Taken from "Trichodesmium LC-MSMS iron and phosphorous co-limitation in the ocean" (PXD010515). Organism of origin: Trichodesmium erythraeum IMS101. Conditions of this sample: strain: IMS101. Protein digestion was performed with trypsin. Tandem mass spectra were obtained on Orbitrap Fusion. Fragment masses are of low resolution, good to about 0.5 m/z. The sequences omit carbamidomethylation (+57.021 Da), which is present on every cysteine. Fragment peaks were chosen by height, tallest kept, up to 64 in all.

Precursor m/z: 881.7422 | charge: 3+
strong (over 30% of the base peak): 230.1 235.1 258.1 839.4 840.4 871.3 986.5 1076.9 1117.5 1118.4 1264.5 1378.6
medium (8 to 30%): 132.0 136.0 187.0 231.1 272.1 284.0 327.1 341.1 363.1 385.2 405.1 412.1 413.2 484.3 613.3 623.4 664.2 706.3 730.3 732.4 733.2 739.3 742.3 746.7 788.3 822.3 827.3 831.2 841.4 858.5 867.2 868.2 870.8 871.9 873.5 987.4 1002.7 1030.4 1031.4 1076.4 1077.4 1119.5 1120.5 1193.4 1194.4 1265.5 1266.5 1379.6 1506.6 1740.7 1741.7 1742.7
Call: AWM[+15.9949]SPADQPHQNFMFPEEVLPR - firm
Precursor mass error: +0.1 ppm
Share of listed intensity explained: 47%
Protein: Photosystem II D2 protein (psbD, Q116J3)
Location: 327-348
Species: Trichodesmium erythraeum
Matched peaks: a2 (230.1) | b2 (258.1) | y2 (272.1) | y3 (385.2) | b3 (405.1) | y4 (484.3) | y5 (613.3) | y6 (742.3) | y13 2+ (822.3) | y7 (839.4) | y7 M+1 (840.4) | y14 2+ (871.3) | y8 (986.5) | y8 M+1 (987.4) | y18 2+ (1076.9) | y9 (1117.5) | y20 2+ (1193.4) | y10 (1264.5) | y11 (1378.6) | y12 (1506.6) | y14 (1740.7) | y14 M+1 (1741.7)